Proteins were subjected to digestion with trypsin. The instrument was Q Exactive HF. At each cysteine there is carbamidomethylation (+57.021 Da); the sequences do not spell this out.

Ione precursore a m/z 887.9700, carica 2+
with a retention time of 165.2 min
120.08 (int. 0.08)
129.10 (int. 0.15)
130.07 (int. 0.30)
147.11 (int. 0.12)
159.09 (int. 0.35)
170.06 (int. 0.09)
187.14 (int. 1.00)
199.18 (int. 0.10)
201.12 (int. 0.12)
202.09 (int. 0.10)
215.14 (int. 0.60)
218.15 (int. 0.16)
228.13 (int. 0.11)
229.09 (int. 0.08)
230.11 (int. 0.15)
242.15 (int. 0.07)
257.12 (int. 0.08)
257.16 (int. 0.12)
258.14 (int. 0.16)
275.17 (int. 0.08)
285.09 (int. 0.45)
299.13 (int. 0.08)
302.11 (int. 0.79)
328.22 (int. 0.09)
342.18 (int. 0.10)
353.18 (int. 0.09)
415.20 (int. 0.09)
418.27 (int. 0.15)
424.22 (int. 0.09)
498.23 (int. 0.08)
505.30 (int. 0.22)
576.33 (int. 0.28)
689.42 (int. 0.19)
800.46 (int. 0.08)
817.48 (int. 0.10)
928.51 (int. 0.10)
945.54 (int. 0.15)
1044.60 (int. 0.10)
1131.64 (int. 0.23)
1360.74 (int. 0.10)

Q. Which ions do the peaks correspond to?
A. 129.10 (y1-H2O); 147.11 (y1); 159.09 (imm W); 187.14 (IT-CO internal); 201.12 (y2-NH3); 215.14 (IT internal); 218.15 (y2); 228.13 (VQ internal); 230.11 (TQ internal); 242.15 (QL internal); 257.12 (QQ internal); 302.11 (b2); 415.20 (b3); 418.27 (y4); 498.23 (b4-H2O); 505.30 (y5); 576.33 (y6); 689.42 (y7); 800.46 (y8-NH3); 817.48 (y8); 928.51 (y9-NH3); 945.54 (y9); 1044.60 (y10); 1131.64 (y11); 1360.74 (y13)

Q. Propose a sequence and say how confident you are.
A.
- WDITQSVQQLASSLAK (confidence 99%)